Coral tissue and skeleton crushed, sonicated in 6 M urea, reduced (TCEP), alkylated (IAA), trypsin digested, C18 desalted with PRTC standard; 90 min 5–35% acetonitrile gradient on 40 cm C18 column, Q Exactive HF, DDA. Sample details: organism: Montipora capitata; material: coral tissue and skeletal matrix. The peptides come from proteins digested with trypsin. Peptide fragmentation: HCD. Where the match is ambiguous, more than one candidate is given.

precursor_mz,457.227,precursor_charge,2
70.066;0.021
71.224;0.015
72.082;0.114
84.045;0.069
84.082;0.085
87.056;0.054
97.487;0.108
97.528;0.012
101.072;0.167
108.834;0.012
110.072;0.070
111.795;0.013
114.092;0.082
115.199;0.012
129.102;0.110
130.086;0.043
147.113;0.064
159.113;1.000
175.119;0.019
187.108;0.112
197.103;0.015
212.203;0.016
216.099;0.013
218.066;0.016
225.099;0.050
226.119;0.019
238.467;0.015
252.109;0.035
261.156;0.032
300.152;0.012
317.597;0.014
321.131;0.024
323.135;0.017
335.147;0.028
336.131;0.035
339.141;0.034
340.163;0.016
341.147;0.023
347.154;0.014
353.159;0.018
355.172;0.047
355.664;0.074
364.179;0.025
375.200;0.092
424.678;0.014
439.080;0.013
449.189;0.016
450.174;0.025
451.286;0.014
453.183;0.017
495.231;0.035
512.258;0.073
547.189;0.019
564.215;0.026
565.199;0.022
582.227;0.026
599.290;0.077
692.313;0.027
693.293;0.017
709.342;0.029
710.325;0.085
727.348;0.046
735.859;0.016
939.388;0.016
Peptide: SVQSHNNK
Conf.: 0.99
Other contenders: none found
Modifications: none
Elemental formula: C36H60N14O14
Calculated mass: 912.4413 Da
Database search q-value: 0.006
Measured neutral mass: 912.439 Da
Order taken from the database: S1-V2
Fragment matches:
72.082  immonium V
84.045  immonium Q-NH3
84.082  immonium K-NH3
87.056  immonium N
101.072  immonium Q
110.072  immonium H
129.102  y1-H2O
130.086  y1-NH3
147.113  y1
159.113  a2
187.108  b2
197.103  int SH-CO
216.099  int QS
225.099  int SH
252.109  int HN
261.156  y2
300.152  y5++
321.131  int SHN-H2O
335.147  int QSH-H2O
339.141  int SHN
353.159  int QSH
355.172  y6-H2O++
355.664  y6-NH3++
364.179  y6++
375.200  y3
453.183  int SHNN
495.231  y4-NH3
512.258  y4
599.290  y5
709.342  y6-H2O
710.325  y6-NH3
727.348  y6